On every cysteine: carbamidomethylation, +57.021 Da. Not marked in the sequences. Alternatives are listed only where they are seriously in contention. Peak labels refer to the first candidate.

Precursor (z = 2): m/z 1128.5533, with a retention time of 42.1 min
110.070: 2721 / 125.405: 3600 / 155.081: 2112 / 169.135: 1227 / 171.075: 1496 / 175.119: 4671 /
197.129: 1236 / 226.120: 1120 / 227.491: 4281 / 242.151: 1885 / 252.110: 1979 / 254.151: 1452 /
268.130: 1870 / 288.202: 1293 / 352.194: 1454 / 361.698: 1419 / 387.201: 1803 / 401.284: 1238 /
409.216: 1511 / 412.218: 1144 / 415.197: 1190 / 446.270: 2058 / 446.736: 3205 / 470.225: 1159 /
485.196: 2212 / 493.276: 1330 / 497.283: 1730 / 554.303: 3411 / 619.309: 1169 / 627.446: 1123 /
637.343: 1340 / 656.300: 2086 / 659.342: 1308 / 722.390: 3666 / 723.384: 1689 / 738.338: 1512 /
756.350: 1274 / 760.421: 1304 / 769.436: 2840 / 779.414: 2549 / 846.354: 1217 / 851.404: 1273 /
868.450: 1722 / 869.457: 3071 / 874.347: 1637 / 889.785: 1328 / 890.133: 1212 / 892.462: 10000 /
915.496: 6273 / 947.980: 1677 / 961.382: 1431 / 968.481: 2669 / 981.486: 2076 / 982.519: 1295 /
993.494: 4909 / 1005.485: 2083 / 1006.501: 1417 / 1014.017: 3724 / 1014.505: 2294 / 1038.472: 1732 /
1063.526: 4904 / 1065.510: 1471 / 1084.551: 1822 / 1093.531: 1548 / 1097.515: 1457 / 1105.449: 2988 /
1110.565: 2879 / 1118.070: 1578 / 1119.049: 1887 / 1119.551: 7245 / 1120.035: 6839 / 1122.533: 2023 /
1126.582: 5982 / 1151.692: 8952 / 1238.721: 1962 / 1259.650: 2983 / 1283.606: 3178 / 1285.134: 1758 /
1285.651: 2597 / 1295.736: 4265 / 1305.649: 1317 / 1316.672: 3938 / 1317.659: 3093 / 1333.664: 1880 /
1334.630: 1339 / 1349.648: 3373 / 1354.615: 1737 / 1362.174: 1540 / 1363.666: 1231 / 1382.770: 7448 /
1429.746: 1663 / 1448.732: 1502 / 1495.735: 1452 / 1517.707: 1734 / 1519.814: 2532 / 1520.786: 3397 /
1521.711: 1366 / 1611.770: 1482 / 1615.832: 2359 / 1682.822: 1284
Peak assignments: 110.070 [immonium H], 175.119 [y1], 288.202 [y2], 401.284 [y3], 627.446 [y5], 760.421 [y15²⁺], 846.354 [a7], 874.347 [b7], 947.980 [y18²⁺], 961.382 [b8], 1005.485 [y19²⁺], 1105.449 [b10], 1119.551 [precursor-H2O²⁺], 1120.035 [precursor-NH3²⁺], 1151.692 [y11], 1238.721 [y12], 1295.736 [y13], 1382.770 [y14], 1519.814 [y15]
Candidates: {"VFDNTCHSGSPGGNQALLLLR": 0.90}
Molecular formula: C96H154N30O31S | Matched intensity: 26% | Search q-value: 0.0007 | Protein match: Leucine-rich PPR motif-containing protein, mitochondrial (LRPPRC, A0AAA9SR44) | Position in protein: 109-129 | Species: Bos taurus
Likely co-fragmented peptide: DGSCGVAYVVQEPGDYEVSVK (2+, m/z 1129.52): 1122.533 [y10], 1349.648 [y12], 1448.732 [y13], 1682.822 [y15]

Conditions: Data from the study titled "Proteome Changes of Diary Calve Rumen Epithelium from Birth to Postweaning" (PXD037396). Source organism: Bos taurus. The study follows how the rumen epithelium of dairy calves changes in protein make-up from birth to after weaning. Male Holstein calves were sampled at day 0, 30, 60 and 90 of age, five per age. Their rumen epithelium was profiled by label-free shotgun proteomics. Recorded for this sample: strain: Holstein; material: rumen epithelium. Proteolytic enzyme: trypsin. These are HCD spectra acquired on Q Exactive HF.